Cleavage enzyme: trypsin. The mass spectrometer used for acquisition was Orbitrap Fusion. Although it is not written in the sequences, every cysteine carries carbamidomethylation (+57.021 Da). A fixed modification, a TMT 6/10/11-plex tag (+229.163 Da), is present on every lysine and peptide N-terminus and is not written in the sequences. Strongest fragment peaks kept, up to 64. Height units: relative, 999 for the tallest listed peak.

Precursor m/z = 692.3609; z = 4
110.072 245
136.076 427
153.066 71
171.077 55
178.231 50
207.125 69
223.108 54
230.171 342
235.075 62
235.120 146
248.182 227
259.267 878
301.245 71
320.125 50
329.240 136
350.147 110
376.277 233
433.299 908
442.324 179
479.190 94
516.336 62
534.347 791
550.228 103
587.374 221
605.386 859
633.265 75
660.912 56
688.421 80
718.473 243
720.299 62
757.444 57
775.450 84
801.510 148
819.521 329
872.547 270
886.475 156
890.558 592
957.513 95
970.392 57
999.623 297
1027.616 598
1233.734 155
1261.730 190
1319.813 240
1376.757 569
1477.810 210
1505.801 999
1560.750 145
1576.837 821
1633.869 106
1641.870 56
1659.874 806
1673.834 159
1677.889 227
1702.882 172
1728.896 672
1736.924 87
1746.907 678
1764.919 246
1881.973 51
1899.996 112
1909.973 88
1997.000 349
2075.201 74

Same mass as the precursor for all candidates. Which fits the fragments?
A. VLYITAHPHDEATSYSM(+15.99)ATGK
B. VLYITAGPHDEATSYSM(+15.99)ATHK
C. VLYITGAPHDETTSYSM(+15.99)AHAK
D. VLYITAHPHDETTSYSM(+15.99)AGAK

VLYITAHPHDEATSYSM(+15.99)ATGK (A). Totals of matched b and y ions: 16 for A, 7 for B, 6 for C and 11 for D.

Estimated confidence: 0.99
Peak assignments:
y1 376.277
y2 433.299
y3 534.347
b1 329.240
b2 442.324
b3 605.386
b4 718.473
b5 819.521
b6 890.558
b7 1027.616
b9 1261.730
b10 1376.757
b11 1505.801
b12 1576.837
b13 1677.889
b14 1764.919
y3-H2O 516.336
y5-CH4SO 688.421
y6-CH4SO 775.450
b3-H2O 587.374
b5-H2O 801.510
b6-H2O 872.547
b13-H2O 1659.874
b14-H2O 1746.907
b15-H2O 1909.973
b16-H2O 1997.000
a1 301.245
a7 999.623
a9 1233.734
a11 1477.810
a14 1736.924
internal HP-CO 207.125
internal SM(+15.99) 235.075
internal HP 235.120
internal PHD 350.147
internal PHDE 479.190
internal PHDEA 550.228
immonium H 110.072
immonium Y 136.076
cleaved tag 230.171